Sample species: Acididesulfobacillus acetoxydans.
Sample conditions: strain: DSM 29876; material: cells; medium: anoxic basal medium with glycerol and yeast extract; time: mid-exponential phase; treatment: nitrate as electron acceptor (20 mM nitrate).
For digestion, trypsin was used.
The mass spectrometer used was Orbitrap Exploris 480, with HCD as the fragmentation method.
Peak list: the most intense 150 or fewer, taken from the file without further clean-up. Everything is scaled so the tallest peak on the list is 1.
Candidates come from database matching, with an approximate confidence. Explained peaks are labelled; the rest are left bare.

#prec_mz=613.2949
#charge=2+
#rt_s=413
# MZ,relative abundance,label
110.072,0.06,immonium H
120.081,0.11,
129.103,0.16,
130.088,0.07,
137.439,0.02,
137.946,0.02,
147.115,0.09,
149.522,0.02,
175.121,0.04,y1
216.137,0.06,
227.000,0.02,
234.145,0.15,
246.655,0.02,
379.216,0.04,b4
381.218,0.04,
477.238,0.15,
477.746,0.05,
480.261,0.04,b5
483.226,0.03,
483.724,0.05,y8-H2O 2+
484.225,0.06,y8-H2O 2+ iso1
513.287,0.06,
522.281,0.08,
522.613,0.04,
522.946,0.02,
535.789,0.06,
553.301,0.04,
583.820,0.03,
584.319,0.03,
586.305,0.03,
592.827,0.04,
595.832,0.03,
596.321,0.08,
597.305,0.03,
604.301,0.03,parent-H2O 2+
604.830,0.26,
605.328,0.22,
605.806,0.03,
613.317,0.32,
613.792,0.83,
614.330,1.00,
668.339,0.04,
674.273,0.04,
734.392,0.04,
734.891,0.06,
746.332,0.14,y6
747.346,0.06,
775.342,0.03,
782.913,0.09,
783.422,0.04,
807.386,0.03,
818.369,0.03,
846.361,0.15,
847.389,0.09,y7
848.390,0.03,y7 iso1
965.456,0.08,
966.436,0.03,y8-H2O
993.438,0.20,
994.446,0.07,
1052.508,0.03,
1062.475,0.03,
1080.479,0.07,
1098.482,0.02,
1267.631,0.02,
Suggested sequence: AGIHTPEESER
Assignment confidence: very likely, 90%
Mods: none
Molecular formula: C50H80N16O20
Matched intensity: 10%
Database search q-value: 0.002
From protein: DUF2089 domain-containing protein (DEACI_0704, A0A8S0Y1X3)
Protein positions: 92-102
Species: Acididesulfobacillus acetoxydans
Precursor neutral mass: 1224.575 Da
Looks chimeric with: GTDERDTAFSK/2 at m/z 613.79, with 147.115: y1, 234.145: y2, 381.218: y3, 553.301: y5, 993.438: b9, 1080.479: b10